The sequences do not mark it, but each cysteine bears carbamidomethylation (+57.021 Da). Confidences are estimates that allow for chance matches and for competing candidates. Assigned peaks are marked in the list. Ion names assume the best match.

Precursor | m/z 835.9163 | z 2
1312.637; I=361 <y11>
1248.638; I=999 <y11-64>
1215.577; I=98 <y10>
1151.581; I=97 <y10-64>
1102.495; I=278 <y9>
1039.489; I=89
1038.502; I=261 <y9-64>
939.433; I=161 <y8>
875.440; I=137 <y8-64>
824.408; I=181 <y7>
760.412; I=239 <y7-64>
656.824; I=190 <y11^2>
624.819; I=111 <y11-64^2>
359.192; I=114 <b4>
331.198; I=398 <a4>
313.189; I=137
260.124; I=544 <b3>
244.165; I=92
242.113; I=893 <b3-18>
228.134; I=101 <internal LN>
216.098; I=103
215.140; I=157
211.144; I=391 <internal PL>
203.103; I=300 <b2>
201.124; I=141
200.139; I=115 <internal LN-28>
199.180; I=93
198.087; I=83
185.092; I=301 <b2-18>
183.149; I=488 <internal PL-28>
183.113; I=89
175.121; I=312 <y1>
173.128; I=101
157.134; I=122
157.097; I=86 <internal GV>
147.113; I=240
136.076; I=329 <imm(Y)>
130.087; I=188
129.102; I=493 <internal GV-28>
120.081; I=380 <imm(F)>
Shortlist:
1. TTGVPLYDGM(ox)LNFAR, probability 0.99
Modifications: oxidation on M10 | Matched intensity: 84% | Backbone bonds with an ion: 8 of 14 | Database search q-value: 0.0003 | Species: Caenorhabditis elegans | Neutral mass: 1669.818 Da

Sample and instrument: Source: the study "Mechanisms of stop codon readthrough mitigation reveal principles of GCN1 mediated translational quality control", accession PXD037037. The study covers Caenorhabditis elegans and Homo sapiens. The peptides result from digestion with trypsin. MS instrument: Q Exactive HF | fragmentation: HCD.